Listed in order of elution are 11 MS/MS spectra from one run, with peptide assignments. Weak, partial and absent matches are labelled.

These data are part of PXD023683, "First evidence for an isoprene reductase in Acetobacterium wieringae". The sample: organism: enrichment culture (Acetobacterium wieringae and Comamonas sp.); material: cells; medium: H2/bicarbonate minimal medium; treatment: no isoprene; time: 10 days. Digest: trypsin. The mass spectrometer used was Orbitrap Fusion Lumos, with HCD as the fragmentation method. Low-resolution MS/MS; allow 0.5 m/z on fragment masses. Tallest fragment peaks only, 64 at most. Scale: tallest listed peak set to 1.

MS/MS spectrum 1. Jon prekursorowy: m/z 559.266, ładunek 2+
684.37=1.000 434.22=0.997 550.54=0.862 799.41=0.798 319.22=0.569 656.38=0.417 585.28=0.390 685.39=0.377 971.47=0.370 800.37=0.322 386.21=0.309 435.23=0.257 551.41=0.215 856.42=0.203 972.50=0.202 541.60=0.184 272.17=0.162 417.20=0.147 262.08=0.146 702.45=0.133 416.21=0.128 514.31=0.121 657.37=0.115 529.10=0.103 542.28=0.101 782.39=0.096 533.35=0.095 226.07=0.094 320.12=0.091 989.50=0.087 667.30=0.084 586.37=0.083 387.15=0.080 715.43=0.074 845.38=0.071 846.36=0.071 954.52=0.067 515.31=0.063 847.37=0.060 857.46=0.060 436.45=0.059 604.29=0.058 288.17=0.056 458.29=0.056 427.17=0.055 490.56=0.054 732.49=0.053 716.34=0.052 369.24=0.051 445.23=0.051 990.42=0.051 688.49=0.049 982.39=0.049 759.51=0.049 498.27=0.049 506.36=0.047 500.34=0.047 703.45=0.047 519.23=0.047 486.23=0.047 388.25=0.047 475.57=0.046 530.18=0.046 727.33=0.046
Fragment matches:
| m/z | ion |
|---|---|
| 262.08 | y2+ |
| 319.22 | y3+ |
| 369.24 | b3-NH3+ |
| 386.21 | b3+ |
| 387.15 | b3+ 13C |
| 416.21 | y4-H2O+ |
| 417.20 | y4-NH3+ |
| 434.22 | y4+ |
| 435.23 | y4+ 13C |
| 486.23 | a4+ |
| 514.31 | b4+ |
| 533.35 | y5+ |
| 550.54 | precursor-H2O++ |
| 585.28 | b5+ |
| 586.37 | b5+ 13C |
| 604.29 | y6+ |
| 667.30 | b6-NH3+ |
| 684.37 | b6+ |
| 685.39 | b6+ 13C |
| 715.43 | y7-NH3+ |
| 732.49 | y7+ |
| 782.39 | b7-NH3+ |
| 799.41 | b7+ |
| 800.37 | b7+ 13C |
| 856.42 | b8+ |
| 857.46 | b8+ 13C |
| 954.52 | b9-NH3+ |
| 971.47 | b9+ |
| 972.50 | b9+ 13C |
Candidates, best first:
#1 RNDQAVN[Deamidated]GDK 0.99

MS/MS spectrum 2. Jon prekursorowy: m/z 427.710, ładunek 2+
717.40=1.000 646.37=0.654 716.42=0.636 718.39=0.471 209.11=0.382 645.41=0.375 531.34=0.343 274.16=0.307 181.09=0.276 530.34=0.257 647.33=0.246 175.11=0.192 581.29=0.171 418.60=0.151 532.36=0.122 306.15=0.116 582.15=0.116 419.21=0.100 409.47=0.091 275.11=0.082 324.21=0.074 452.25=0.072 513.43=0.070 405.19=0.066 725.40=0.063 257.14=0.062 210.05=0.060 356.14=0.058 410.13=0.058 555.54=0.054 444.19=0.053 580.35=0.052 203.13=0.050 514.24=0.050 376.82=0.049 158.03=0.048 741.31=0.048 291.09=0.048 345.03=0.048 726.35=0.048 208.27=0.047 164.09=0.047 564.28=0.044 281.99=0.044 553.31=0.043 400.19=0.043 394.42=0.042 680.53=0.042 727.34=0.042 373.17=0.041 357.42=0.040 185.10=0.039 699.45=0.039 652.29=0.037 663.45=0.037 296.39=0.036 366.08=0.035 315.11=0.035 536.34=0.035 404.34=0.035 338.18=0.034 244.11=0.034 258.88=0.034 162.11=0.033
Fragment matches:
| m/z | ion |
|---|---|
| 175.11 | y1+ |
| 181.09 | a2+ |
| 209.11 | b2+ |
| 274.16 | y2+ |
| 306.15 | b3-H2O+ |
| 324.21 | b3+ |
| 418.60 | precursor-H2O++ |
| 452.25 | b4+ |
| 531.34 | y4+ |
| 532.36 | y4+ 13C |
| 553.31 | a5+ |
| 564.28 | b5-NH3+ |
| 581.29 | b5+ |
| 646.37 | y5+ |
| 647.33 | y5+ 13C |
| 699.45 | y6-H2O+ |
| 717.40 | y6+ |
| 718.39 | y6+ 13C |
Candidates, best first:
#1 HADQQ[Deamidated]VR 0.95

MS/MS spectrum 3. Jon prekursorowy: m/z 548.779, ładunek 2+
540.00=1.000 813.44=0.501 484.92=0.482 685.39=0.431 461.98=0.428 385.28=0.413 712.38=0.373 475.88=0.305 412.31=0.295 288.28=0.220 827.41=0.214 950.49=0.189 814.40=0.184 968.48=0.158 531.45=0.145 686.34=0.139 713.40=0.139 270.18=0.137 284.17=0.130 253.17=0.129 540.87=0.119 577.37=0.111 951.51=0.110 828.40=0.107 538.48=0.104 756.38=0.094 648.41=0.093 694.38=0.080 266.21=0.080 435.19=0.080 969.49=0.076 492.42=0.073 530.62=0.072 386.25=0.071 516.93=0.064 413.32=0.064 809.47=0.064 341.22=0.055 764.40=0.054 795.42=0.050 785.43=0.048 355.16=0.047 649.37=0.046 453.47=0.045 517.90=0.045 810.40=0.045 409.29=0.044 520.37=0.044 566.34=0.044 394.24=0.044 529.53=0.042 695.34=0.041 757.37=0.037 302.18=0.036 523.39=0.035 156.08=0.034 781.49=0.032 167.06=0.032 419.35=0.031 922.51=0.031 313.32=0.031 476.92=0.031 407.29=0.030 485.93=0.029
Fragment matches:
| m/z | ion |
|---|---|
| 253.17 | b2-NH3+ |
| 266.21 | y2-H2O+ |
| 270.18 | b2+ |
| 284.17 | y2+ |
| 341.22 | y3+ |
| 385.28 | b3+ |
| 386.25 | b3+ 13C |
| 394.24 | y4-H2O+ |
| 412.31 | y4+ |
| 413.32 | y4+ 13C |
| 475.88 | b9++ |
| 492.42 | y9++ |
| 540.00 | precursor-H2O++ |
| 685.39 | b6+ |
| 686.34 | b6+ 13C |
| 694.38 | y7-H2O+ |
| 712.38 | y7+ |
| 713.40 | y7+ 13C |
| 756.38 | b7+ |
| 757.37 | b7+ 13C |
| 785.43 | a8+ |
| 795.42 | b8-H2O+ |
| 809.47 | y8-H2O+ |
| 813.44 | b8+ |
| 814.40 | b8+ 13C |
| 827.41 | y8+ |
| 828.40 | y8+ 13C |
| 922.51 | a9+ |
| 950.49 | b9+ |
| 951.51 | b9+ 13C |
Candidates, best first:
#1 IRN[Deamidated]ANDAGHK 0.99

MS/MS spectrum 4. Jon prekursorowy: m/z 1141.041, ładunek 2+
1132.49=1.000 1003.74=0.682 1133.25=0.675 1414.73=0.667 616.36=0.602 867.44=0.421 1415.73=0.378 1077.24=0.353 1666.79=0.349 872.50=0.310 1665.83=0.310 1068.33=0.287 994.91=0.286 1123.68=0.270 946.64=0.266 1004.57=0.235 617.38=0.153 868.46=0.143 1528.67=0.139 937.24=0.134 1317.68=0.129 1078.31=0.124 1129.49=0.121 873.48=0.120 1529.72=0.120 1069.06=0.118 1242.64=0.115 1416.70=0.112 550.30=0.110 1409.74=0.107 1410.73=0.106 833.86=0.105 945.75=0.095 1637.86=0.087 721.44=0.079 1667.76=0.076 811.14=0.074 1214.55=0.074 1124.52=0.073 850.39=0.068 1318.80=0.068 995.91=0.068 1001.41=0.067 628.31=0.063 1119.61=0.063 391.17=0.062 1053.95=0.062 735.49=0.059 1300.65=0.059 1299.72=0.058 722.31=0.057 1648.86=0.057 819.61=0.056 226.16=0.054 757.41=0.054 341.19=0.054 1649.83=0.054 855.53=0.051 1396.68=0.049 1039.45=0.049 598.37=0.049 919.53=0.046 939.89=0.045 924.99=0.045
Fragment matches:
| m/z | ion |
|---|---|
| 391.17 | y3+ |
| 598.37 | y5-H2O+ |
| 616.36 | y5+ |
| 617.38 | y5+ 13C |
| 628.31 | b6+ |
| 735.49 | y6-H2O+ |
| 757.41 | b7+ |
| 850.39 | y7-NH3+ |
| 855.53 | b8-NH3+ |
| 867.44 | y7+ |
| 868.46 | y7+ 13C |
| 872.50 | b8+ |
| 873.48 | b8+ 13C |
| 1001.41 | b9+ |
| 1003.74 | b18++ |
| 1039.45 | y9+ |
| 1068.33 | b19++ |
| 1129.49 | b10+ |
| 1132.49 | precursor-H2O++ |
| 1214.55 | a11+ |
| 1242.64 | b11+ |
| 1299.72 | b12+ |
| 1300.65 | b12+ 13C |
| 1396.68 | b13-H2O+ |
| 1409.74 | y12+ |
| 1410.73 | y12+ 13C |
| 1414.73 | b13+ |
| 1415.73 | b13+ 13C |
| 1528.67 | b14+ |
| 1529.72 | b14+ 13C |
| 1637.86 | a15+ |
| 1648.86 | b15-NH3+ |
| 1649.83 | b15-NH3+ 13C |
| 1665.83 | b15+ |
| 1666.79 | b15+ 13C |
Candidates, best first:
#1 RGTALEEDEQLGN[Deamidated]NHPKDEK 0.98

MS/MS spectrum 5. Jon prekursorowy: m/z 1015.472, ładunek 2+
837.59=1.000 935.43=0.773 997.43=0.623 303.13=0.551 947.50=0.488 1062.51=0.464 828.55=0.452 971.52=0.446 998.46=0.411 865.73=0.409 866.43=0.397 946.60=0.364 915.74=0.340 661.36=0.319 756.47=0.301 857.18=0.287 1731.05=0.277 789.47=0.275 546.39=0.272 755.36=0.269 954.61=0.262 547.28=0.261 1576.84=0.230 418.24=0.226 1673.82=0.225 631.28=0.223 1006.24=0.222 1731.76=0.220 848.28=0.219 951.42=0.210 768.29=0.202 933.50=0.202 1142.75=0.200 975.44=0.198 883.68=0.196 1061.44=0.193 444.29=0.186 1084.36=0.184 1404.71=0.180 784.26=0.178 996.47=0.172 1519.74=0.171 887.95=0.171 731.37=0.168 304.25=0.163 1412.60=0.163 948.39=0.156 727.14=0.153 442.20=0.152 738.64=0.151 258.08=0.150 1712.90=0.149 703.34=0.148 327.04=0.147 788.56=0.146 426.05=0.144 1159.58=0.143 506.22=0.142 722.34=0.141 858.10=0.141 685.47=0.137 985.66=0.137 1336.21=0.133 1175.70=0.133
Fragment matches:
| m/z | ion |
|---|---|
| 303.13 | y2+ |
| 418.24 | y3+ |
| 546.39 | y4+ |
| 661.36 | y5+ |
| 789.47 | y7+ |
| 828.55 | y16-H2O++ |
| 837.59 | y16++ |
| 865.73 | y17++ |
| 915.74 | y18++ |
| 947.50 | y9+ |
| 948.39 | y9+ 13C |
| 951.42 | b10-NH3+ |
| 1062.51 | y10+ |
| 1175.70 | y11+ |
| 1404.71 | y13+ |
| 1519.74 | y14+ |
| 1576.84 | y15+ |
| 1673.82 | y16+ |
| 1712.90 | y17-H2O+ |
Candidates, best first:
#1 VTVGPGDDNIDGTGAN[Deamidated]KDQR 0.75

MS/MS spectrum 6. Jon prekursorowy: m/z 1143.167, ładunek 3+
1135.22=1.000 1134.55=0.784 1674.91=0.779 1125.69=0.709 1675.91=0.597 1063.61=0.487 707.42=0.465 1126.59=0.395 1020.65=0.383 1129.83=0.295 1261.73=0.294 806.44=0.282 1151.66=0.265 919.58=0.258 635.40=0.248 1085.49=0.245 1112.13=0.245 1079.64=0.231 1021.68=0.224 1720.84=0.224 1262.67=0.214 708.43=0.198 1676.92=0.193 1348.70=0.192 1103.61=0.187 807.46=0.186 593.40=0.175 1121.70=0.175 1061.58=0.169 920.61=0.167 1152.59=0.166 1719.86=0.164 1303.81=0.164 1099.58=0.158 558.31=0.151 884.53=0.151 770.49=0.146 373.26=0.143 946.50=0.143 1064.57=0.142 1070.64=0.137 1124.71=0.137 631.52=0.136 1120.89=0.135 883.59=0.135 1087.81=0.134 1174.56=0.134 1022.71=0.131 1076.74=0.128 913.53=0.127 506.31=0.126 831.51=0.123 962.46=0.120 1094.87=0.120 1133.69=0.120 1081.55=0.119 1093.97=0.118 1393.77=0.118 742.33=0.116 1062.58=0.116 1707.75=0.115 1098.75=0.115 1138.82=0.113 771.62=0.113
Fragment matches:
| m/z | ion |
|---|---|
| 373.26 | b3-H2O+ |
| 506.31 | y4+ |
| 593.40 | y5+ |
| 635.40 | b5+ |
| 707.42 | y6+ |
| 708.43 | y6+ 13C |
| 806.44 | y7+ |
| 807.46 | y7+ 13C |
| 831.51 | b7+ |
| 919.58 | y8+ |
| 920.61 | y8+ 13C |
| 946.50 | b8+ |
| 1020.65 | y9+ |
| 1021.68 | y9+ 13C |
| 1061.58 | b9+ |
| 1062.58 | b9+ 13C |
| 1133.69 | y10-H2O+ |
| 1151.66 | y10+ |
| 1152.59 | y10+ 13C |
| 1174.56 | b10+ |
| 1261.73 | y11-H2O+ |
| 1303.81 | b11+ |
| 1348.70 | y24++ |
| 1393.77 | y12+ |
Candidates, best first:
#1 VYKEDPVDDLEEDGEN[Deamidated]GENQMTLVNSTEKE 0.85

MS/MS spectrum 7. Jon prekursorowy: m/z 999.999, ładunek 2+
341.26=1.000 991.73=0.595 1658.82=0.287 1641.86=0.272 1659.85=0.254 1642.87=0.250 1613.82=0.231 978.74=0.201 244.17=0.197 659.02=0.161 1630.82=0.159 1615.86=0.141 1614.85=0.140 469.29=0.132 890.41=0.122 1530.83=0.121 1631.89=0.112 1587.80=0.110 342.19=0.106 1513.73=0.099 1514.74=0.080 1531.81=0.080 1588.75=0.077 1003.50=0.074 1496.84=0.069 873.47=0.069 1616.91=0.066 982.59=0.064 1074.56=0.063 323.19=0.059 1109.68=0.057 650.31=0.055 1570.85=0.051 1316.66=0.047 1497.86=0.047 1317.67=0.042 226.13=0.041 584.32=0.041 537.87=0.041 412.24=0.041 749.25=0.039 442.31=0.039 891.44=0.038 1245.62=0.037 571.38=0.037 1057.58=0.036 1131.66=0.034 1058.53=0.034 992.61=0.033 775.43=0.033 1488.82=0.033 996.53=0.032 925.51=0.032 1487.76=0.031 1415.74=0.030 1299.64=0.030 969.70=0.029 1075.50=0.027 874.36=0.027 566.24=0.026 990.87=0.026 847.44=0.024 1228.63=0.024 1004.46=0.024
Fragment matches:
| m/z | ion |
|---|---|
| 226.13 | y2-H2O+ |
| 244.17 | y2+ |
| 323.19 | y3-H2O+ |
| 341.26 | y3+ |
| 412.24 | y4+ |
| 442.31 | b3+ |
| 469.29 | y5+ |
| 571.38 | b4+ |
| 584.32 | y6+ |
| 659.02 | b12++ |
| 775.43 | b6+ |
| 873.47 | b7-NH3+ |
| 874.36 | b7-NH3+ 13C |
| 890.41 | b7+ |
| 891.44 | b7+ 13C |
| 925.51 | y10+ |
| 996.53 | y11+ |
| 1003.50 | b8+ |
| 1004.46 | b8+ 13C |
| 1057.58 | b9-NH3+ |
| 1074.56 | b9+ |
| 1075.50 | b9+ 13C |
| 1109.68 | y12+ |
| 1131.66 | b10+ |
| 1228.63 | b11-NH3+ |
| 1245.62 | b11+ |
| 1299.64 | b12-NH3+ |
| 1316.66 | b12+ |
| 1317.67 | b12+ 13C |
| 1415.74 | b13+ |
| 1513.73 | b14-NH3+ |
| 1514.74 | b14-NH3+ 13C |
| 1530.83 | b14+ |
| 1531.81 | b14+ 13C |
| 1570.85 | b15-NH3+ |
| 1587.80 | b15+ |
| 1588.75 | b15+ 13C |
| 1630.82 | a16+ |
| 1641.86 | b16-NH3+ |
| 1642.87 | b16-NH3+ 13C |
| 1658.82 | b16+ |
| 1659.85 | b16+ 13C |
Candidates, best first:
#1 [Carbamyl]-RLEEGFDIAGNAVDGAPPK 0.35

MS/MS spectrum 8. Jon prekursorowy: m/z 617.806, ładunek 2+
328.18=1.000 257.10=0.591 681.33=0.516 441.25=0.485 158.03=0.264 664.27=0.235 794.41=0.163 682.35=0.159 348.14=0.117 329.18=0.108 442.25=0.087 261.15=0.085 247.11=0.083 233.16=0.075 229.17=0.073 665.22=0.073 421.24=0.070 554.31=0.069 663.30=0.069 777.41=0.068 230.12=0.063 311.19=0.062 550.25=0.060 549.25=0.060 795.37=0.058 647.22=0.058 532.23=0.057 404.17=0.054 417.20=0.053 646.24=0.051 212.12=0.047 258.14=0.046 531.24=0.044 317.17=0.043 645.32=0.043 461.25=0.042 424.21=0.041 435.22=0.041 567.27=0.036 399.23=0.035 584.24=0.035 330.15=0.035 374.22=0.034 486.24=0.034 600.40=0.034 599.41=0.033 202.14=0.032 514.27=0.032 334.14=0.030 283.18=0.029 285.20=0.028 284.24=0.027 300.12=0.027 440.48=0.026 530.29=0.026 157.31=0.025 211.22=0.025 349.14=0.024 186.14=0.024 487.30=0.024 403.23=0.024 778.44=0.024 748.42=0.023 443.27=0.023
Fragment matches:
| m/z | ion |
|---|---|
| 158.03 | b1+ |
| 247.11 | y2+ |
| 257.10 | b2+ |
| 300.12 | a3+ |
| 311.19 | b3-NH3+ |
| 328.18 | b3+ |
| 334.14 | y3+ |
| 404.17 | y4-NH3+ |
| 421.24 | y4+ |
| 424.21 | b4-NH3+ |
| 441.25 | b4+ |
| 442.25 | b4+ 13C |
| 554.31 | b5+ |
| 584.24 | y5+ |
| 663.30 | y6-H2O+ |
| 664.27 | y6-NH3+ |
| 665.22 | y6-NH3+ 13C |
| 681.33 | y6+ |
| 682.35 | y6+ 13C |
| 794.41 | y7+ |
| 795.37 | y7+ 13C |
Candidates, best first:
#1 [Carbamyl]-NVALLPYSSNN 0.90

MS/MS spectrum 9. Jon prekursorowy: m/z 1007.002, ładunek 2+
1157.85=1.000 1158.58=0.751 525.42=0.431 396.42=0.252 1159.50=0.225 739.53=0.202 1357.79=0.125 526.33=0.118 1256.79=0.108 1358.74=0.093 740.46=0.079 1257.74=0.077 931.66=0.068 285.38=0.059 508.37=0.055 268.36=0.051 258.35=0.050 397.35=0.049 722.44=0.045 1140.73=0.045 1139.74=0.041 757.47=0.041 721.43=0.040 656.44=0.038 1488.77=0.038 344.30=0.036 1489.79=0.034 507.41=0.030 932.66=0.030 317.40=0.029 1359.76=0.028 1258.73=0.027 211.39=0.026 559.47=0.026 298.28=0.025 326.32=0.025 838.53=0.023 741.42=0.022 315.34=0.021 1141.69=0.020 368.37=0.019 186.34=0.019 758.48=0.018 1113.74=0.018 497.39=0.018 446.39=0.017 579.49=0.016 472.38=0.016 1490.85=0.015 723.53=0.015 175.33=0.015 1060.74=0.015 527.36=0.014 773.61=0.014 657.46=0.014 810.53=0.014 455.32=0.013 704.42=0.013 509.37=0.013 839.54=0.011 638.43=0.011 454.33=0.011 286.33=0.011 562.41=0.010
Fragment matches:
| m/z | ion |
|---|---|
| 175.33 | y1+ |
| 211.39 | b2+ |
| 268.36 | b3+ |
| 317.40 | y3+ |
| 396.42 | b4+ |
| 397.35 | b4+ 13C |
| 446.39 | y4+ |
| 507.41 | b5-H2O+ |
| 508.37 | b5-NH3+ |
| 509.37 | b5-NH3+ 13C |
| 525.42 | b5+ |
| 526.33 | b5+ 13C |
| 559.47 | y5+ |
| 656.44 | b6+ |
| 657.46 | b6+ 13C |
| 739.53 | b7-H2O+ |
| 757.47 | b7+ |
| 758.48 | b7+ 13C |
| 773.61 | y7+ |
| 838.53 | b8-H2O+ |
| 931.66 | y9+ |
| 932.66 | y9+ 13C |
| 1140.73 | y11-NH3+ |
| 1141.69 | y11-NH3+ 13C |
| 1157.85 | y11+ |
| 1256.79 | y12+ |
| 1257.74 | y12+ 13C |
| 1357.79 | y13+ |
| 1358.74 | y13+ 13C |
| 1488.77 | y14+ |
| 1489.79 | y14+ 13C |
Candidates, best first:
#1 IN[Ammonia-loss]GQEMTVPEGTTILEAAR 0.70

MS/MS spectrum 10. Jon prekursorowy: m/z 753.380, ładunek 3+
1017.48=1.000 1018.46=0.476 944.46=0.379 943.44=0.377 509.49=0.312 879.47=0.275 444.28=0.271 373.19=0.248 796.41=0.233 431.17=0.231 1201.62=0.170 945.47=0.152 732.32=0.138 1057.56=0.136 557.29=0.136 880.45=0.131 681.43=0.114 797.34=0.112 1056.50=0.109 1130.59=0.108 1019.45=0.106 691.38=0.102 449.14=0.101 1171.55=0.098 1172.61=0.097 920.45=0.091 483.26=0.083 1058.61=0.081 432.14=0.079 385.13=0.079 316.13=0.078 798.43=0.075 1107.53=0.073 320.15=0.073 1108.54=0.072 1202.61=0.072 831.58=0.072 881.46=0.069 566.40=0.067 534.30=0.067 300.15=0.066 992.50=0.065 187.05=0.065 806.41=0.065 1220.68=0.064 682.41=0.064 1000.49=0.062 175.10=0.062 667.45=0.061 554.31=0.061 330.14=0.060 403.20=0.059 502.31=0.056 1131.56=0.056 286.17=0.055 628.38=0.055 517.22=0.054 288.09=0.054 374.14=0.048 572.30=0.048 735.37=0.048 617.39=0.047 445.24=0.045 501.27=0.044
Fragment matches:
| m/z | ion |
|---|---|
| 175.10 | y1+ |
| 373.19 | b3+ |
| 374.14 | b3+ 13C |
| 444.28 | b4+ |
| 445.24 | b4+ 13C |
| 509.49 | y9++ |
| 557.29 | b5+ |
| 572.30 | y5-H2O+ |
| 628.38 | b6+ |
| 691.38 | y6+ |
| 806.41 | y7+ |
| 920.45 | y8+ |
| 943.44 | y19++ |
| 944.46 | b10+ |
| 945.47 | b10+ 13C |
| 1000.49 | y9-NH3+ |
| 1017.48 | y9+ |
| 1018.46 | y9+ 13C |
| 1057.56 | b11+ or y21++ |
| 1130.59 | y10+ |
| 1131.56 | y10+ 13C |
| 1201.62 | y11+ |
| 1202.61 | y11+ 13C |
Candidates, best first:
#1 [Carbamyl]-TLDAIASGATIAIPNDTTNEAR 0.90

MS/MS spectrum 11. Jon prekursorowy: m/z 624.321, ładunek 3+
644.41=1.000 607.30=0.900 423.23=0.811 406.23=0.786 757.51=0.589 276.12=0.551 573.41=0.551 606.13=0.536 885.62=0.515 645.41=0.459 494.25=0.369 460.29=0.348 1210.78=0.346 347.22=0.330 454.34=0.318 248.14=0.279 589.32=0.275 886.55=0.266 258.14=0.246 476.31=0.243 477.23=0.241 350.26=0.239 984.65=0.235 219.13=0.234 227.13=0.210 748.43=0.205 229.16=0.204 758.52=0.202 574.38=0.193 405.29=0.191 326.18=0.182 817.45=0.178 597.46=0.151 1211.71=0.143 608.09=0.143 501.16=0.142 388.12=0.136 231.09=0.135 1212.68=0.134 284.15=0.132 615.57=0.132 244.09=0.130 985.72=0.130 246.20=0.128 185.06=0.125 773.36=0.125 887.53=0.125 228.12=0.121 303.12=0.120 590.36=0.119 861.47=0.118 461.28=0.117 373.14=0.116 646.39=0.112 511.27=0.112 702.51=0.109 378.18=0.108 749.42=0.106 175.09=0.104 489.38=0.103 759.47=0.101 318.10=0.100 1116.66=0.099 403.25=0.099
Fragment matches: none made
Candidates, best first: no confident match